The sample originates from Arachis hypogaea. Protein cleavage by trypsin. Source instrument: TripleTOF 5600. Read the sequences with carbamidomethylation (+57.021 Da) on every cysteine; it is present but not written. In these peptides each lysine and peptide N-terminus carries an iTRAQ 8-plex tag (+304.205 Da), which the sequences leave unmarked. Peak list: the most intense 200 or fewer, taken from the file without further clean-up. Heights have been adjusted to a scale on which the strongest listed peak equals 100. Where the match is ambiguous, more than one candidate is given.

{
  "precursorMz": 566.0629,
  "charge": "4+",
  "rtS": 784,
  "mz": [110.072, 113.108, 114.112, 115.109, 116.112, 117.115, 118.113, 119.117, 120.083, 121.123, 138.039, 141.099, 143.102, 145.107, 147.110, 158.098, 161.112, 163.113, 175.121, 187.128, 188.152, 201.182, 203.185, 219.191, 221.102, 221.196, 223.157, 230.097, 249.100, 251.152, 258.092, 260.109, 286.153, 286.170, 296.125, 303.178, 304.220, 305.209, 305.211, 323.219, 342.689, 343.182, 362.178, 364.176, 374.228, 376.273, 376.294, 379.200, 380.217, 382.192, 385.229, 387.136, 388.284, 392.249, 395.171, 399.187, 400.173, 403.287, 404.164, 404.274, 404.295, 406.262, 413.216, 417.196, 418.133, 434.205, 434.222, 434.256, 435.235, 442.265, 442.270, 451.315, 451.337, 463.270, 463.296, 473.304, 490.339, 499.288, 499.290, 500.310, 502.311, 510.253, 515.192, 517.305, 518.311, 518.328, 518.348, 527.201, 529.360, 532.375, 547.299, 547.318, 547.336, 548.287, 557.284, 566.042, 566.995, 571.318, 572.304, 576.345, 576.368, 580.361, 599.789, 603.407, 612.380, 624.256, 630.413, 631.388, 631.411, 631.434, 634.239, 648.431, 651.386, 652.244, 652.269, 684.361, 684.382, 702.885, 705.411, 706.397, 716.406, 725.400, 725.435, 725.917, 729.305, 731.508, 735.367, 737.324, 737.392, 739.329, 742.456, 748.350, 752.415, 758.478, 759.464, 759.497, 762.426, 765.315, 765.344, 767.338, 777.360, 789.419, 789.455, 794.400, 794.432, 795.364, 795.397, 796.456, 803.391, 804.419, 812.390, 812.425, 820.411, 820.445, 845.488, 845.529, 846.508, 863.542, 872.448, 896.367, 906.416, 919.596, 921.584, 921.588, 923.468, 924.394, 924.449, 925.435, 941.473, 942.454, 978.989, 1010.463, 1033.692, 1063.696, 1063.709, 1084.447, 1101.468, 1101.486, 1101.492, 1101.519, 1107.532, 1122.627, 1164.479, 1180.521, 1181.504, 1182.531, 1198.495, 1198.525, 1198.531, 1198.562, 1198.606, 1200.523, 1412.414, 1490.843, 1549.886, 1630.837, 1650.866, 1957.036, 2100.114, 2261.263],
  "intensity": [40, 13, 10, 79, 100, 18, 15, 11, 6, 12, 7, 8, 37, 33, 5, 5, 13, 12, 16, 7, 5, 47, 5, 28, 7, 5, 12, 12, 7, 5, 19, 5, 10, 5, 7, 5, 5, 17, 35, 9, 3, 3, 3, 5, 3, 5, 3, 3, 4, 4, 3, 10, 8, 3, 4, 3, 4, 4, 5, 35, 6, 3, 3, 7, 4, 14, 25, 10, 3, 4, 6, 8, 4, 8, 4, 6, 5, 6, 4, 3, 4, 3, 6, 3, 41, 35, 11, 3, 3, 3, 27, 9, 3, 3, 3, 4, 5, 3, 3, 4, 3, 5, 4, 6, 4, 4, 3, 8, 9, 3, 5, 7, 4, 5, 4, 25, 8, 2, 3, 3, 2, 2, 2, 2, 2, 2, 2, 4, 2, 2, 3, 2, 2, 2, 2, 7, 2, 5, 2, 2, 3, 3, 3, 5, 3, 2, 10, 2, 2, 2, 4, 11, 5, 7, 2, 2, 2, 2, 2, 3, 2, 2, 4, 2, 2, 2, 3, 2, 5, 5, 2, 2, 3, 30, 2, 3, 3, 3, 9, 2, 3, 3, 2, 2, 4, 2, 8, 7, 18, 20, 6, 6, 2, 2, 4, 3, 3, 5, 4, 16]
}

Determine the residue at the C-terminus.
Arginine, i.e. R.

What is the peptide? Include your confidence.
1. VNLKPCEQHIMQR (firm, 99%)

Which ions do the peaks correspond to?
imm. H 110.07, tag reporter 113.11, tag reporter 114.11, tag reporter 115.11, tag reporter 116.11, tag reporter 117.12, tag reporter 118.11, tag reporter 119.12, tag reporter 121.12, y1 175.12, y2-NH3 286.15, y2 303.18, tag ion 305.21, y5^2+ 342.69, internal HIM 382.19, internal PCE 387.14, b1 404.27, y3-NH3 417.20, y3 434.22, a2 490.34, b2-H2O 500.31, internal QHIM 510.25, internal PCEQ 515.19, b2 518.33, y4 547.30, y9^2+ 599.79, a3 603.41, b3 631.41, y5 684.36, b7-H2O^2+ 716.41, b7^2+ 725.44, b8^2+ 789.46, y6-NH3 795.40, y6 812.43, y7-H2O 923.47, y7-NH3 924.45, y7 941.47, b4 1063.70, y8-NH3 1084.45, y8 1101.49, y9-H2O 1180.52, y9-NH3 1181.50, y9 1198.53, y10 1630.84, precursor 2261.26